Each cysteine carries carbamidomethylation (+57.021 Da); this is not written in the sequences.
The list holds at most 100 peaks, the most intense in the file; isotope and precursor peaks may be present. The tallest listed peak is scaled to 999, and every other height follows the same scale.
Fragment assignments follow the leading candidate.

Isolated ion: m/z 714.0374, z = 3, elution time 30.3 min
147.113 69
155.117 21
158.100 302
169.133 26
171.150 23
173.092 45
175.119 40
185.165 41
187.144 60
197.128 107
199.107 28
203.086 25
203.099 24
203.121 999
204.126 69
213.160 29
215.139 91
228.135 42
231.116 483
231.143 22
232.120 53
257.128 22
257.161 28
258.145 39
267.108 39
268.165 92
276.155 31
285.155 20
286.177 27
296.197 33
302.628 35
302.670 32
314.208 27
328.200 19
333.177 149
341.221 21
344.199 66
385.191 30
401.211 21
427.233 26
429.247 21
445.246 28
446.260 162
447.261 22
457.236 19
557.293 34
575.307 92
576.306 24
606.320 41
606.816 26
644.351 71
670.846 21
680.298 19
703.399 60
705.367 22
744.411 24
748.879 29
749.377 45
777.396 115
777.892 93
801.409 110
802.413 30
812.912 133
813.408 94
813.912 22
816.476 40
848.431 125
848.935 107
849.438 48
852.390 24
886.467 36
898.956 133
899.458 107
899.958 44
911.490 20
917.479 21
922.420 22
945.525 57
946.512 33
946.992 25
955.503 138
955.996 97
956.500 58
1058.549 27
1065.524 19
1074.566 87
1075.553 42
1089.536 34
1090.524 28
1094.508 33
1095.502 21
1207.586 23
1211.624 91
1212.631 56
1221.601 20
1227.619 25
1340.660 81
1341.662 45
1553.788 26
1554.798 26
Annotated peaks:
147.113: y1
276.155: y2
333.177: y3
446.260: y4
575.307: y5
703.399: y6
816.476: y7
945.525: y8
1074.566: y9
1211.624: y10
606.320: y10 2+
1340.660: y11
670.846: y11 2+
748.879: y13 2+
1553.788: y14
777.396: y14 2+
812.912: y15 2+
848.431: y16 2+
898.956: y17 2+
955.503: y18 2+
231.116: b2
344.199: b3
445.246: b4
644.351: b7
258.145: y2-H2O
557.293: y5-H2O
946.992: y18-NH3 2+
427.233: b4-H2O
203.121: a2
173.092: TA internal
185.165: VL-CO internal
187.144: LT-CO internal
197.128: LT-H2O internal
213.160: VL internal
215.139: LT internal
267.108: EH internal
268.165: LTA-H2O internal
285.155: AGGV internal
286.177: LTA internal
296.197: VLT-H2O internal
314.208: VLT internal
204.126: a2 isotope
232.120: b2 isotope
447.261: y4 isotope
576.306: y5 isotope
606.816: y10 2+ isotope
749.377: y13 2+ isotope
777.892: y14 2+ isotope
813.408: y15 2+ isotope
813.912: y15 2+ 2nd isotope
848.935: y16 2+ isotope
849.438: y16 2+ 2nd isotope
899.458: y17 2+ isotope
899.958: y17 2+ 2nd isotope
955.996: y18 2+ isotope
956.500: y18 2+ 2nd isotope
1212.631: y10 isotope
1341.662: y11 isotope
1554.798: y14 isotope
Sequence: MVLTAAGGVEHEELKELGEK
P(correct): 99%
Next best: none found
PTMs: none | Elemental formula: C92H154N24O32S | Theoretical neutral mass: 2139.0882 Da | Precursor error: +1.0 ppm | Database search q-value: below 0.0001 | Neutral mass: 2139.090 Da | Order taken from the database: M1-V2, G8-V9

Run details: Biological source: Echinococcus multilocularis. Experimental condition: material: metacestode vesicle tissue; method: nanoLC C18, Q Exactive, data-dependent label-free. Digested with trypsin. Fragmentation was carried out by HCD.